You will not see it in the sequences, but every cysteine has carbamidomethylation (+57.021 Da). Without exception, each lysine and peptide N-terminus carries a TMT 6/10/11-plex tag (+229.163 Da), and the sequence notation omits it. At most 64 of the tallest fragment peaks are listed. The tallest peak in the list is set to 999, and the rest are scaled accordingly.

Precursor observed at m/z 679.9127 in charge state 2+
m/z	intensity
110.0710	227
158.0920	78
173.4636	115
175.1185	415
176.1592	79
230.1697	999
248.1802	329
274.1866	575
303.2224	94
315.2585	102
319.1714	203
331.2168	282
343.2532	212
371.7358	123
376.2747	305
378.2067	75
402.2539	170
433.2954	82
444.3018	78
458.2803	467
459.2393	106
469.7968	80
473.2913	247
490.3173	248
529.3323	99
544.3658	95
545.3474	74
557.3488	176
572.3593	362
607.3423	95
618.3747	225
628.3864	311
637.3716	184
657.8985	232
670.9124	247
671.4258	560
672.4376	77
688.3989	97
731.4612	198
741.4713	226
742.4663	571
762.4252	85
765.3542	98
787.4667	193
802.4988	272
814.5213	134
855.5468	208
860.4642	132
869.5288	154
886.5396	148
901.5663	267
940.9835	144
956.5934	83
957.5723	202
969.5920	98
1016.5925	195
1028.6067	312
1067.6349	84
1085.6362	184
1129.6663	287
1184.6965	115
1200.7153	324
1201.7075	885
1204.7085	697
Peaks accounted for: y1 at 175.1185; y2 at 274.1866; y6 at 688.3989; y7 at 787.4667; y8 at 886.5396; y9 at 957.5723; y10 at 1028.6067; b1 at 331.2168; b2 at 402.2539; b3 at 473.2913; b4 at 572.3593; b5 at 671.4258; b6 at 742.4663; b7 at 855.5468; b8 at 956.5934; b9 at 1085.6362; b10 at 1184.6965; y1-NH3 at 158.0920; b9-H2O at 1067.6349; a1 at 303.2224; a4 at 544.3658; p-H2O^2 at 670.9124; whole tag at 230.1697
Assignment: TAAVVAITEVR (confidence 99%)
Modifications: only the fixed ones
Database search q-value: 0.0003
From protein: 60S ribosomal protein L8 (CTHT_0042550, G0SAJ9)
Location: 197-207
Order not fixed by the main ion series: none
Probable second peptide in the scan: LDVALQGGK, charge 2, m/z 679.92; its peaks: y1 at 376.2747; y2 at 433.2954; b2 at 458.2803; y3 at 490.3173; b3 at 557.3488; y4 at 618.3747; b4 at 628.3864; y5 at 731.4612; b5 at 741.4713; y6 at 802.4988; b6 at 869.5288; y7 at 901.5663; y8 at 1016.5925

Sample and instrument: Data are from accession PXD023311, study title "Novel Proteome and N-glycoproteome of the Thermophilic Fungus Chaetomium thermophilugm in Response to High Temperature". Species sampled: Thermochaetoides thermophila. The sample: strain: CGMCC 3.17990; material: mycelium; medium: CCM medium; time: 3 days growth; temperature: 30, 50 and 55 °C mixed in one TMT set; fraction: 12. Digested with trypsin. Tandem mass spectra were obtained on Q Exactive Plus by means of HCD fragmentation.